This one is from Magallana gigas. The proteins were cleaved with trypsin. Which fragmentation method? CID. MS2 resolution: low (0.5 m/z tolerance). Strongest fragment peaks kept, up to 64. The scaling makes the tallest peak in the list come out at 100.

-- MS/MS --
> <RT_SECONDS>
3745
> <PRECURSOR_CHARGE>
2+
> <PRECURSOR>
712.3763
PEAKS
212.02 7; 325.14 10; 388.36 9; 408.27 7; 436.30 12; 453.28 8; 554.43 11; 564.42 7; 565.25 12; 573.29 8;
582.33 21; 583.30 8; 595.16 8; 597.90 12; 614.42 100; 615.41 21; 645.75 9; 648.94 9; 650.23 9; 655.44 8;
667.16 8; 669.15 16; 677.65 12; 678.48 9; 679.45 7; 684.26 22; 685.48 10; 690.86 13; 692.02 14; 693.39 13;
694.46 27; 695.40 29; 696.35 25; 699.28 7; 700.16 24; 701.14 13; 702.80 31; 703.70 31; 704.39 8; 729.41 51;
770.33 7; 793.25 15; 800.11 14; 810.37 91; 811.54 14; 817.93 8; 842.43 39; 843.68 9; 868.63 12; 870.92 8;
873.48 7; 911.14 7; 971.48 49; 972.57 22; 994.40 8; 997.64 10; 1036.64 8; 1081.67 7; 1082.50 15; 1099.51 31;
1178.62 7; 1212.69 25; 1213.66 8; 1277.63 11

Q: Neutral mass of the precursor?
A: By the relation M = (m/z − 1.00728) × 2, M is 1422.738 Da.

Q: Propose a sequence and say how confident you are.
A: PNLQEIDPEAAVK
Confidence: confident, 99%

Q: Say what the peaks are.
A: b2 212.02, b3 325.14, y4 388.36, b4-NH3 436.30, b4 453.28, b5-H2O 564.42, b5-NH3 565.25, b5 582.33, b5 isotope 583.30, y6 614.42, y6 isotope 615.41, b6 695.40, precursor-H2O++ 703.70, y7 729.41, b7 810.37, b7 isotope 811.54, y8 842.43, y9 971.48, y9 isotope 972.57, b9 1036.64, y10-H2O 1081.67, y10 1099.51, b11 1178.62, y11 1212.69, y11 isotope 1213.66, b12 1277.63